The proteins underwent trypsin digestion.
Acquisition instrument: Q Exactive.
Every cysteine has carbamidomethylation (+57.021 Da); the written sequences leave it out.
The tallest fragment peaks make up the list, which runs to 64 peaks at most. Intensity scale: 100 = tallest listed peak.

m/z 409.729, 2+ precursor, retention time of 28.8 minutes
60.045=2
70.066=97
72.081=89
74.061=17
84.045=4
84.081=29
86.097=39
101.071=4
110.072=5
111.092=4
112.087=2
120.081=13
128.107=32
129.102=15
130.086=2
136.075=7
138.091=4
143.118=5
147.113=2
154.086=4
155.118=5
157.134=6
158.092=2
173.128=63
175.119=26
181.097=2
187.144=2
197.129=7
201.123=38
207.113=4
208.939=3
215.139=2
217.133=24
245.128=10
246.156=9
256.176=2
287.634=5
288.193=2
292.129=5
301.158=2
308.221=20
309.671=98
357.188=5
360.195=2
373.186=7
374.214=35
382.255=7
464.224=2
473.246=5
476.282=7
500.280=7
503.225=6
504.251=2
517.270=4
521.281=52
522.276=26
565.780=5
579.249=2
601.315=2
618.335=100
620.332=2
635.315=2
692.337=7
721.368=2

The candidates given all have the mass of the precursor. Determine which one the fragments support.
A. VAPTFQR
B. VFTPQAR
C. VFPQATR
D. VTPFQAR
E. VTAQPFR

D = VTPFQAR. Tally of matched b and y ions: 2 for A, 4 for B, 2 for C, 8 for D and 5 for E.

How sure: 99%
Marked peaks: y1 175.119, y2 246.156, y3 374.214, y4 521.281, y5 618.335, y5²⁺ 309.671, y6²⁺ 360.195, b2 201.123, y1-NH3 158.092, y3-NH3 357.188, y4-NH3 504.251, y5-NH3²⁺ 301.158, a2 173.128, internal-PF-CO 217.133, internal-PF 245.128, internal-PFQ 373.186, imm P 70.066, imm V 72.081, imm T 74.061, imm Q-NH3 84.045, imm Q 101.071, imm R-NH3 112.087, imm F 120.081